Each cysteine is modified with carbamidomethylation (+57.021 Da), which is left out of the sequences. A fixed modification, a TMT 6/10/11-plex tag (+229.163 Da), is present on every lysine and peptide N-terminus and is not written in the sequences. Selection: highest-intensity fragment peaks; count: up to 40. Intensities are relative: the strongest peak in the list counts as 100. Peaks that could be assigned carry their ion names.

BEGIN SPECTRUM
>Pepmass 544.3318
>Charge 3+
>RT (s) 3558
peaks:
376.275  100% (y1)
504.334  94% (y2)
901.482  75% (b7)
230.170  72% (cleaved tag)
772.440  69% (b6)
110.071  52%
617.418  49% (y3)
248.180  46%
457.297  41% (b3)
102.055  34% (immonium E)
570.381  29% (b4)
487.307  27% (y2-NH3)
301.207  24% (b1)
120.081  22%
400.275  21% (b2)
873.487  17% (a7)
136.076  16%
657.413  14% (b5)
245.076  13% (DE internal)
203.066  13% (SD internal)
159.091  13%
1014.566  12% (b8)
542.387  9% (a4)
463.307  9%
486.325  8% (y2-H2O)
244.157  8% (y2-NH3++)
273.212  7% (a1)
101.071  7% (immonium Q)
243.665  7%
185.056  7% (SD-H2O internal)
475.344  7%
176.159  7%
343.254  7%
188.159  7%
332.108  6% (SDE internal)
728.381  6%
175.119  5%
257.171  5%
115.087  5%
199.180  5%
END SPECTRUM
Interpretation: AVGLSDEIIQK
Match confidence: 99%
Competing matches: -
Modified residues: only the fixed ones
Matched intensity: 78%
Bond coverage: 10 of 10
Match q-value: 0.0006
Order taken from the database: none

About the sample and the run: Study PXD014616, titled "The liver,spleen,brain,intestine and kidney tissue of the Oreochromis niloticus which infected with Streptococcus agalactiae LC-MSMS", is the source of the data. organism=Oreochromis niloticus niloticus. Proteins were subjected to digestion with trypsin. Measured on Q Exactive (HCD).